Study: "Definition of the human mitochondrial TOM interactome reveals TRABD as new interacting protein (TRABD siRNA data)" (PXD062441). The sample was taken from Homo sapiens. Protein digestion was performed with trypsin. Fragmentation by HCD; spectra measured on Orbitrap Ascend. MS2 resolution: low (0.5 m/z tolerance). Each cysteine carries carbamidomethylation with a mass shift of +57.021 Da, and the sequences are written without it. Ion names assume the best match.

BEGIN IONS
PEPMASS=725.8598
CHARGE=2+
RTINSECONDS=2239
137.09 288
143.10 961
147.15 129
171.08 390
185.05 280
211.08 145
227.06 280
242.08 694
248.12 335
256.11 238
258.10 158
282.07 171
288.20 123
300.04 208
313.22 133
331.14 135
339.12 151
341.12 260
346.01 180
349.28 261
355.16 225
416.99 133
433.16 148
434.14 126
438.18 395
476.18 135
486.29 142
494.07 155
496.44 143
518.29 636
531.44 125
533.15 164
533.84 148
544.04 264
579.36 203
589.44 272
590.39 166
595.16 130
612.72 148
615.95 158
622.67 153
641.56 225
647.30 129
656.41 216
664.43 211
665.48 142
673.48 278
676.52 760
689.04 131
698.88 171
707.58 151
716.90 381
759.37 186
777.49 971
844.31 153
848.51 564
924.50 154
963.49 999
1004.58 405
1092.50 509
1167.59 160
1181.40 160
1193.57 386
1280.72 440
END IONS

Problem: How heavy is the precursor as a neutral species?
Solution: Take the m/z, subtract 1.00728, multiply what remains by 2, and you get 1449.705 Da.

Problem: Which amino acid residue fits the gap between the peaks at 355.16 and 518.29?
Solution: Observed 163.13, residue mass 163.06, matched to tyrosine (Y).

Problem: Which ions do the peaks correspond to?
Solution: {"242.08": "y2 +SK(+8.01)", "355.16": "y3 +I", "518.29": "y4 +Y", "589.44": "y5 +A", "676.52": "y6 +S", "777.49": "y7 +T", "848.51": "y8 +A", "963.49": "y9 +D", "1092.50": "y10 +E", "1193.57": "y11 +T", "1280.72": "y12 +S", "171.08": "b2 +GL", "258.10": "b3 +S", "137.09": "y1-H2O", "759.37": "y7-H2O", "341.12": "b4-H2O", "844.31": "b9-H2O", "143.10": "a2", "331.14": "a4", "716.90": "precursor-H2O 2+"}

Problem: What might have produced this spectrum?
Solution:
1) GLSTEDATSAYISK(+8.01) [confident]

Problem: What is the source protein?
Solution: Acyl-CoA-binding domain-containing protein 7 (ACBD7, Q8N6N7), residues 65 to 78.

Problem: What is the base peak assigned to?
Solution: You are looking at y9 at m/z 963.49, which corresponds to the last 9 residues (DATSAYISK), charge 1+.

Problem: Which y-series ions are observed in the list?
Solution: y2, y3, y4, y5, y6, y7, y8, y9, y10, y11 and y12.

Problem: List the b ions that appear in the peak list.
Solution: b2 and b3.